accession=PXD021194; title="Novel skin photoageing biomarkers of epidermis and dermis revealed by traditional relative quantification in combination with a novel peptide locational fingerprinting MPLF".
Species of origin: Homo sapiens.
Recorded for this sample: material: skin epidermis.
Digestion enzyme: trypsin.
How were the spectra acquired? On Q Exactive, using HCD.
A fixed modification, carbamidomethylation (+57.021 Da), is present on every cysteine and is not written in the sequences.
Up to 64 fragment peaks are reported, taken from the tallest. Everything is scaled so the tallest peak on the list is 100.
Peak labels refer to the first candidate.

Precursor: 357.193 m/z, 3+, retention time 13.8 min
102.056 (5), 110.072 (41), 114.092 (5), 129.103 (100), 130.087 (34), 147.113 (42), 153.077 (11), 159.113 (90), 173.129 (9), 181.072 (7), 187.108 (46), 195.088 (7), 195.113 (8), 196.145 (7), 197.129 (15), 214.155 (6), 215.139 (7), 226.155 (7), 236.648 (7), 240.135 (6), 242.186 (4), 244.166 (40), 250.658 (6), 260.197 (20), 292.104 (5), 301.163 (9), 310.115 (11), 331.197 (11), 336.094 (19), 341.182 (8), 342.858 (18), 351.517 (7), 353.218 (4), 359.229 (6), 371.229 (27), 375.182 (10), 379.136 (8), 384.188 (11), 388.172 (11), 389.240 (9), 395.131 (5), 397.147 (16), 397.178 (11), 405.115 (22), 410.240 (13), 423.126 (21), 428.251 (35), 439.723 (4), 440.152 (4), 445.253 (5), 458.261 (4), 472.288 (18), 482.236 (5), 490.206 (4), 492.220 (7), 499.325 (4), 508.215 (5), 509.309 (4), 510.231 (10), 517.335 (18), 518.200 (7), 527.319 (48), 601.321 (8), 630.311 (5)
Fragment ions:
| m/z | ion |
|---|---|
| 147.113 | y1 +K |
| 260.197 | y2 +I |
| 389.240 | y3 +E |
| 195.088 | b2 +HG |
| 310.115 | b3 +D |
| 397.147 | b4 +S |
| 510.231 | b5 +L |
| 129.103 | y1-H2O |
| 130.087 | y1-NH3 |
| 242.186 | y2-H2O |
| 371.229 | y3-H2O |
| 292.104 | b3-H2O |
| 379.136 | b4-H2O |
| 492.220 | b5-H2O |
| 397.178 | b7-NH3^2 |
| 482.236 | a5 |
| 351.517 | parent-NH3^3 |
| 527.319 | LK[+43.0058]EI internal |
| 102.056 | immonium E |
| 110.072 | immonium H |
Match: HGDSLK[+43.0058]EIK 60% or [+43.0058]-HGDSLKEIK 25%
The fragments leave the site open.
Neutral mass: 1068.557 Da